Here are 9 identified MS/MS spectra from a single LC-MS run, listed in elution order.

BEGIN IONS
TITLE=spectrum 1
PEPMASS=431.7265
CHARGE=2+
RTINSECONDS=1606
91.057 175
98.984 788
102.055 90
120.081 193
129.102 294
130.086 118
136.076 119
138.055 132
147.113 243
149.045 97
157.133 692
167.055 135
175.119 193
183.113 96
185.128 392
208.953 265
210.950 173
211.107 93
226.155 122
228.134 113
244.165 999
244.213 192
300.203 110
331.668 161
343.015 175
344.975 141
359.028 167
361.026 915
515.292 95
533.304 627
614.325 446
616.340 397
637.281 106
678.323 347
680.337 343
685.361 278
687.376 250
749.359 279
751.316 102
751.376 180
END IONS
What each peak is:
y1+ +R: 175.119
y5+: 678.323
y6+ +A: 749.359
b2+ +LA: 185.128
y5-CH4SO+: 614.325
y6-CH4SO+: 685.361
a2+: 157.133
immonium E: 102.055
Interpretation: LANEM(ox)IR (prob. 0.98)
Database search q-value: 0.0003; Order not shown by the fragments: N3-I6

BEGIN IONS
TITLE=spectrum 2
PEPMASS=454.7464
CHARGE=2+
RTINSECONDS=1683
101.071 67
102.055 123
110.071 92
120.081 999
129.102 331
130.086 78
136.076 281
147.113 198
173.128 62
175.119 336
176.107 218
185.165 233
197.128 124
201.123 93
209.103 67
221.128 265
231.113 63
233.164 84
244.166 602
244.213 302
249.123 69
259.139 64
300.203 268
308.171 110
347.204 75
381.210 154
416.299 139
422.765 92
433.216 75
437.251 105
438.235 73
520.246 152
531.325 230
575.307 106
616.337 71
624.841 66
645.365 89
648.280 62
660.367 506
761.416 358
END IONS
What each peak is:
y1+ +R: 175.119
y3+ +IK: 416.299
y4+ +D: 531.325
y5+ +E: 660.367
y6+ +T: 761.416
y6++: 381.210
b2+ +FT: 249.123
b2-H2O+: 231.113
a2+: 221.128
immonium E: 102.055
immonium F: 120.081
Interpretation: FTEDIKR (prob. 0.98)
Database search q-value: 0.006; Order not shown by the fragments: I5-K6

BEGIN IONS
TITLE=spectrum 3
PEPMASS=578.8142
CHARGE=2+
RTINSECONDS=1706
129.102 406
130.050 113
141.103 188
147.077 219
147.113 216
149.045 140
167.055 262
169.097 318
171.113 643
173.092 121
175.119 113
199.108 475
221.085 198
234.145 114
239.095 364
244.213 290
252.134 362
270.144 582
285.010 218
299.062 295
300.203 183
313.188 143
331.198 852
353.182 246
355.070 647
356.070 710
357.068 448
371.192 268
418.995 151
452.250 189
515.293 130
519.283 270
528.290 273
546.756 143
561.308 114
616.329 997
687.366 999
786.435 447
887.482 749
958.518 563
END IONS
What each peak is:
y1+ +K: 147.113
y2+ +S: 234.145
y3+ +P: 331.198
y6+ +PST: 616.329
y7+ +A: 687.366
y8+ +V: 786.435
y9+ +T: 887.482
y10+ +A: 958.518
y11++ +P: 528.290
b2+ +TP: 199.108
b3+ +A: 270.144
b4+ +T: 371.192
y1-H2O+: 129.102
y3-H2O+: 313.188
b3-H2O+: 252.134
b4-H2O+: 353.182
b5-H2O+: 452.250
a2+: 171.113
int(PA-CO): 141.103
int(PA): 169.097
int(AT): 173.092
Interpretation: TPATVAPSTPSK (prob. 0.99)
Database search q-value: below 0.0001; Order not shown by the fragments: P7-T9

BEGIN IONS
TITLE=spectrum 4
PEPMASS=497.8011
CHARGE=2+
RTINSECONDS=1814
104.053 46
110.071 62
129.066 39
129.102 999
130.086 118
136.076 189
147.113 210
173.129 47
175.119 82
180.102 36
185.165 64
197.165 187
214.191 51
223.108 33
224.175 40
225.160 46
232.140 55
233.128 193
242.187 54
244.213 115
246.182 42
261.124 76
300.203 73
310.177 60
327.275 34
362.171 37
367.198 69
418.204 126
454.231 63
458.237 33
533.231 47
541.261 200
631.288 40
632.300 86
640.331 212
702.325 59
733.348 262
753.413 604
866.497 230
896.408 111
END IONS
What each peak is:
y1+ +K: 147.113
y2+ +Y: 310.177
y3+ +G: 367.198
y4+ +S: 454.231
y5+ +S: 541.261
y6+ +V: 640.331
y7+ +I: 753.413
y8+ +I: 866.497
b2+ +KI: 242.187
y1-H2O+: 129.102
y1-NH3+: 130.086
b2-H2O+: 224.175
b2-NH3+: 225.160
a2+: 214.191
a3+: 327.275
immonium Y: 136.076
Interpretation: KIIVSSGYK (prob. 0.99)
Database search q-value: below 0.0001; Order not shown by the fragments: none

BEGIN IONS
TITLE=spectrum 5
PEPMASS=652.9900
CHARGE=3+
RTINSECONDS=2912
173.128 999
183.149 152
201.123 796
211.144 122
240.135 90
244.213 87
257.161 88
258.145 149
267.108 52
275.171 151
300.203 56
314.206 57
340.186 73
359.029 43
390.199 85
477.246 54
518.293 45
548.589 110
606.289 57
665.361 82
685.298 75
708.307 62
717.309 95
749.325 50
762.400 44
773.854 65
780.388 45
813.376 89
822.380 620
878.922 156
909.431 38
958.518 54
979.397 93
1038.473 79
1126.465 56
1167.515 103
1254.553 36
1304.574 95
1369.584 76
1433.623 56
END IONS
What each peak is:
y2+ +QK: 275.171
y3+ +D: 390.199
y4+ +K: 518.293
y5+ +F: 665.361
y6+ +D: 780.388
y7+ +E: 909.431
y8+ +E: 1038.473
y9+ +E: 1167.515
y10+ +H: 1304.574
y11+ +E: 1433.623
y11++: 717.309
y12++ +I: 773.854
y13++ +P: 822.380
y13+++: 548.589
y14++ +I: 878.922
b2+ +TV: 201.123
b3+ +I: 314.206
y2-H2O+: 257.161
y2-NH3+: 258.145
y11-H2O++: 708.307
y13-H2O++: 813.376
a2+: 173.128
int(IP-CO): 183.149
int(IP): 211.144
int(EH): 267.108
int(PIE): 340.186
int(PIEH): 477.246
int(PIEHE): 606.289
Interpretation: TVIPIEHEEEDFKDQK (prob. 0.99)
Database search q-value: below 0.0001; Order not shown by the fragments: T1-V2, Q15-K16

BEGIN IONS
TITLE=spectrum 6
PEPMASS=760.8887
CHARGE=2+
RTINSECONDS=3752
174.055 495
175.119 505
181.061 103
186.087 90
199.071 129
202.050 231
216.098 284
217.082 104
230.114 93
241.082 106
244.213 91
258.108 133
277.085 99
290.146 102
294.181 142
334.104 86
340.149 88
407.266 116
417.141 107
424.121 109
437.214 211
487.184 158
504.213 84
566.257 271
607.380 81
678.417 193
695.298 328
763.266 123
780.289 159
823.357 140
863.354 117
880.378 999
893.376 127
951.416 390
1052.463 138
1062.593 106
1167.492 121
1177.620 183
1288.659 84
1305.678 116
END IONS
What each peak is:
y2+ +FK: 294.181
y3+ +L: 407.266
y5+ +TV: 607.380
y6+ +A: 678.417
y10+: 1062.593
y11+ +D: 1177.620
y12+ +Q: 1305.678
b2+ +SQ: 216.098
y12-NH3+: 1288.659
b2-NH3+: 199.071
Interpretation: SQQDGNNVATVLFK (prob. 0.99)
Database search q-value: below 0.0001; Order not shown by the fragments: S1-Q2, G5-V8, T10-V11, F13-K14

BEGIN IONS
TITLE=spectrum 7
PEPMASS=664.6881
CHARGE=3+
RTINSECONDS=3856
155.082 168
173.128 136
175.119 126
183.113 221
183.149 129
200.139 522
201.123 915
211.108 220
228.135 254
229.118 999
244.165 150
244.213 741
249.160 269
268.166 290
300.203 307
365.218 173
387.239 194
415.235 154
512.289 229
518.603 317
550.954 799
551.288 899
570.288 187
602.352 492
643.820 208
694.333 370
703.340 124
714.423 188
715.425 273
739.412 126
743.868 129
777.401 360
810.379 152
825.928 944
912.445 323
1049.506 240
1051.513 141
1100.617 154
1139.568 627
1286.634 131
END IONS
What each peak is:
y6+: 602.352
y7+ +H: 739.412
y11+: 1139.568
y11++: 570.288
y12+ +F: 1286.634
y12++: 643.820
y15++ +PGL: 777.401
y16++ +P: 825.928
y16+++: 550.954
b2+ +EV: 229.118
b2-H2O+: 211.108
a2+: 201.123
int(PGL): 268.166
int(IPPG): 365.218
int(PGLF): 415.235
int(PPGLF): 512.289
y16+++ M+1: 551.288
Interpretation: EVIPPGLFPTSDHPSATVK (prob. 0.90)
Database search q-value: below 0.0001; Order not shown by the fragments: E1-V2, P5-L7, P9-D12, P14-K19

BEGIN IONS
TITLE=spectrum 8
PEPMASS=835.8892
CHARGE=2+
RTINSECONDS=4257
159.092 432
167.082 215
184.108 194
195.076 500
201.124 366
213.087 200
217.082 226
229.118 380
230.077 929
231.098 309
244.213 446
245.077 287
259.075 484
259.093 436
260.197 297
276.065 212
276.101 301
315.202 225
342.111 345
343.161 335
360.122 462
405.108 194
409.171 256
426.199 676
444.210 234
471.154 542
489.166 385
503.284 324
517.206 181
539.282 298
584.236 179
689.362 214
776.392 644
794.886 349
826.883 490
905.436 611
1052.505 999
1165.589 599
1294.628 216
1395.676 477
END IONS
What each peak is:
y2+ +IK: 260.197
y4+ +NE: 503.284
y5+ +W: 689.362
y6+ +S: 776.392
y7+ +E: 905.436
y8+ +F: 1052.505
y9+ +L: 1165.589
y10+ +E: 1294.628
y11+ +T: 1395.676
b2+ +QM(ox): 276.101
b2-NH3+: 259.075
b3-NH3+: 360.122
b4-NH3+: 489.166
precursor-H2O++: 826.883
int(TE-H2O): 213.087
int(ES): 217.082
int(TE): 231.098
int(ESWN): 517.206
immonium W: 159.092
Interpretation: QM(ox)TELFESWNEIK (prob. 0.99)
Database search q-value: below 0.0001; Order not shown by the fragments: Q1-M2, N10-E11, I12-K13

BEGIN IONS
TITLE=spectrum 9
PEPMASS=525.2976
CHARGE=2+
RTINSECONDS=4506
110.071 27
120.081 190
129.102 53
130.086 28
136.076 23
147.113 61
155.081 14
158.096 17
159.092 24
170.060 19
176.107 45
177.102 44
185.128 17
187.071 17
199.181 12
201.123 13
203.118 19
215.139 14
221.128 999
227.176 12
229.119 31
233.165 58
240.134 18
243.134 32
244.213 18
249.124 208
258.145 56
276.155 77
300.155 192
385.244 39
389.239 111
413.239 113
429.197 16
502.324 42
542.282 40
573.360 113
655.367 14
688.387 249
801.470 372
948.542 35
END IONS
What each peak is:
y1+ +K: 147.113
y2+ +E: 276.155
y3+ +L: 389.239
y4+ +L: 502.324
y5+ +A: 573.360
y6+ +D: 688.387
y7+ +I: 801.470
y8+ +F: 948.542
b2+ +TF: 249.124
y1-H2O+: 129.102
y1-NH3+: 130.086
y2-H2O+: 258.145
a2+: 221.128
int(AL): 185.128
int(DA): 187.071
int(LL-CO): 199.181
int(ID-CO): 201.123
int(LE-CO): 215.139
int(LL): 227.176
int(ID): 229.119
int(LE): 243.134
int(IDA): 300.155
int(IDAL): 413.239
immonium F: 120.081
Interpretation: TFIDALLEK (prob. 0.99)
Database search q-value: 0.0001; Order not shown by the fragments: none

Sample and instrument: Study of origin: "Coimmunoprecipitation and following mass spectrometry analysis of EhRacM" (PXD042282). The analysed material came from Entamoeba histolytica HM-1:IMSS. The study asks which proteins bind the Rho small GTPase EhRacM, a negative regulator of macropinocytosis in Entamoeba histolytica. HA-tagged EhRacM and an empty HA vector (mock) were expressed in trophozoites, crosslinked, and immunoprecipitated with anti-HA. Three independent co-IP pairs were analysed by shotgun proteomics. Sample conditions: strain: HM-1:IMSS; material: trophozoites; genotype: HA-EhRacM overexpression; treatment: DSP crosslinking; medium: BIS medium; extract: anti-HA co-immunoprecipitation eluate. The proteins had been digested by trypsin. Instrument: Orbitrap Fusion Lumos.